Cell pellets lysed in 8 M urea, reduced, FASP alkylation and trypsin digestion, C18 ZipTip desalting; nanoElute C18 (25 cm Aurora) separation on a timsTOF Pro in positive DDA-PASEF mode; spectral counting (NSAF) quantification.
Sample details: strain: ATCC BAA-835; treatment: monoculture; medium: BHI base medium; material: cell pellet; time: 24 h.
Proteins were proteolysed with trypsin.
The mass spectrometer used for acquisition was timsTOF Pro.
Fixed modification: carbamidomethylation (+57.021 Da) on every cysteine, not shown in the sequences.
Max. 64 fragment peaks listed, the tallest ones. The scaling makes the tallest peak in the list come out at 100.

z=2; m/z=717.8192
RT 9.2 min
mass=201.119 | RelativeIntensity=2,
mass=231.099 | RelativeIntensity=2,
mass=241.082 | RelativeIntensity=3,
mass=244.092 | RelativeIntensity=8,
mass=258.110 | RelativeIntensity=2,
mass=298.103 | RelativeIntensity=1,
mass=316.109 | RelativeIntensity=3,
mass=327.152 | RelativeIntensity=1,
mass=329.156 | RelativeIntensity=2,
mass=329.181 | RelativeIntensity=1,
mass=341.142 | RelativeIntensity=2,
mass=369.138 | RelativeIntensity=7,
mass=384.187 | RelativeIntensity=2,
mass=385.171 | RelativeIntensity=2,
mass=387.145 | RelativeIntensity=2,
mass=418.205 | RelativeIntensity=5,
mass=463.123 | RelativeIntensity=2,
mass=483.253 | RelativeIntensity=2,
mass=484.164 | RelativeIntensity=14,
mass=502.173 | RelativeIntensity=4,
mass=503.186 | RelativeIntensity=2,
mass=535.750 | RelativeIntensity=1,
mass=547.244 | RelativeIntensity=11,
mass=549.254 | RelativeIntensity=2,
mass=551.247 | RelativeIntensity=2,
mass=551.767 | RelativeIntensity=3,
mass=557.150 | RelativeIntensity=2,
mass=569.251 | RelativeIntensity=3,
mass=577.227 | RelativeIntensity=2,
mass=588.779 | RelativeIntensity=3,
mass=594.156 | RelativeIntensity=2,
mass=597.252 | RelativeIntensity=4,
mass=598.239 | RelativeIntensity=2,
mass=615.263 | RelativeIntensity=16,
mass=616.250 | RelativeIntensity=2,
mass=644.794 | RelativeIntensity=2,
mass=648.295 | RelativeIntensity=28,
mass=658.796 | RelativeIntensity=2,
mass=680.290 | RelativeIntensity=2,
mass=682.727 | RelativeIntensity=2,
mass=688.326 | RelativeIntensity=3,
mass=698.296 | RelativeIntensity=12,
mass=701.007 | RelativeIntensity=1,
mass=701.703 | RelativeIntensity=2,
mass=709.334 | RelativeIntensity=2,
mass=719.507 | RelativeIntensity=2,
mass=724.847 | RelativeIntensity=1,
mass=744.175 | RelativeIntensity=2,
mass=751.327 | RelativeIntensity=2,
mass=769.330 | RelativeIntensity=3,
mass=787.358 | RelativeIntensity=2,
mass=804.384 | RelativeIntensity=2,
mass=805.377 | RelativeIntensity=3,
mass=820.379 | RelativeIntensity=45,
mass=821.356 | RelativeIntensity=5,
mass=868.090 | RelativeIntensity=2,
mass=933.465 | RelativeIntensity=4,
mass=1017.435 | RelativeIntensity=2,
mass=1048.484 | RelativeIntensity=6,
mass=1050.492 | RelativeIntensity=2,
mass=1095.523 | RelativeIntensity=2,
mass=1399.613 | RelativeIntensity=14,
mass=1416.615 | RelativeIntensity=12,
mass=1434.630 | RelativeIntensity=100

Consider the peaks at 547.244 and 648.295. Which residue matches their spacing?
The gap comes to 101.051. The residue that fits is threonine (T), residue mass 101.048.

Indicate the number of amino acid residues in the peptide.
Its length is 14 residues.

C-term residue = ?
Arginine (R).

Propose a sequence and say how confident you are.
EEGADITATEN(deam)AGR [0.95]

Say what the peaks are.
1434.630,precursor
820.379,y8
648.295,y6
615.263,b6
484.164,b5-H2O
698.296,b7-H2O
547.244,y5
244.092,int(GAD)
369.138,b4-H2O
1048.484,y10
418.205,y4
933.465,y9
597.252,b6-H2O
502.173,b5
588.779,y12++
241.082,b2-H2O
316.109,b3
769.330,b8-H2O
644.794,y13-NH3++
258.110,int(EGA)
1017.435,b10
387.145,b4
787.358,b8
231.099,a2
298.103,b3-H2O

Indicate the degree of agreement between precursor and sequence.
The calculated m/z is 717.8208, so the error is -2.2 ppm.

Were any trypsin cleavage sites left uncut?
Count: 0.

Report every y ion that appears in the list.
y4, y5, y6, y8, y9, y10 and y12.